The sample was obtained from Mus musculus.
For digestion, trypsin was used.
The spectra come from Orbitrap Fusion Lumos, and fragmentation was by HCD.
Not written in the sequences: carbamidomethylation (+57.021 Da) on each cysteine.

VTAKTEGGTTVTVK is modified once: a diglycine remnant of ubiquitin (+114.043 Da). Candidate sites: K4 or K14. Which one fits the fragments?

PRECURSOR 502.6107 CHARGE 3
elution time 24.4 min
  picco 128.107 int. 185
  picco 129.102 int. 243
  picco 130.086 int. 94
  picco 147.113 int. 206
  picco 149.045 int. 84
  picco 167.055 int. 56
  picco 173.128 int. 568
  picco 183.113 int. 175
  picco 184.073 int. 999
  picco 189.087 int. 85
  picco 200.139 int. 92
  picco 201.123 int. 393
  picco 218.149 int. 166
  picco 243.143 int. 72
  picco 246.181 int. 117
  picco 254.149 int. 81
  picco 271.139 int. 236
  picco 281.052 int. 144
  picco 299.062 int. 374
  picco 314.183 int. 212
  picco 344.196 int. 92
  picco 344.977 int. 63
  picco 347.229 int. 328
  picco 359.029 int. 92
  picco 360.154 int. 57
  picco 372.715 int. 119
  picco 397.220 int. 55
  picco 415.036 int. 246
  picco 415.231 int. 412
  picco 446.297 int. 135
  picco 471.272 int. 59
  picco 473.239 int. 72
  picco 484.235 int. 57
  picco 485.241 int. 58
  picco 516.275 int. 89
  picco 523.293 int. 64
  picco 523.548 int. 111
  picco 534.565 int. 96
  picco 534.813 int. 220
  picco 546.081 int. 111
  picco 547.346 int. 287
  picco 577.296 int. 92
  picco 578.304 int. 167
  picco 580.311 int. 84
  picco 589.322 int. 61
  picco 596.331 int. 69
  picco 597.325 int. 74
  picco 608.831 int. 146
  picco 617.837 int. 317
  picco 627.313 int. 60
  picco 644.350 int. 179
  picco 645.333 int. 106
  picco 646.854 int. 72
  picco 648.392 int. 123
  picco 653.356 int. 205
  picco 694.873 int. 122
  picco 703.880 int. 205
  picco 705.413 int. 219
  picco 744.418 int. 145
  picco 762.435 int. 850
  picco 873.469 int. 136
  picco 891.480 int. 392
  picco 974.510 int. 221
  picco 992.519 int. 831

y3 at 347.229, y9 at 891.480 and y10 at 992.519 will fit K4 but will not fit K14. The modification is on K4: VTAK[GG]TEGGTTVTVK.

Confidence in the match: almost certain, 99%
What each peak is: y1-H2O (129.102), y1-NH3 (130.086), y1 (147.113), a2 (173.128), b2-H2O (183.113), b2 (201.123), y2 (246.181), b3-H2O (254.149), int. AK[GG] (314.183), y3 (347.229), y8-H2O++ (372.715), int. TAK[GG]-H2O (397.220), int. TAK[GG] (415.231), y4 (446.297), int. K[GG]TE (473.239), int. TAK[GG]T (516.275), y5 (547.346), y11-H2O++ (608.831), y11++ (617.837), y12-H2O++ (644.350), y6 (648.392), y12++ (653.356), y13-H2O++ (694.873), y13++ (703.880), y7 (705.413), y8-H2O (744.418), y8 (762.435), y9-H2O (873.469), y9 (891.480), y10-H2O (974.510), y10 (992.519)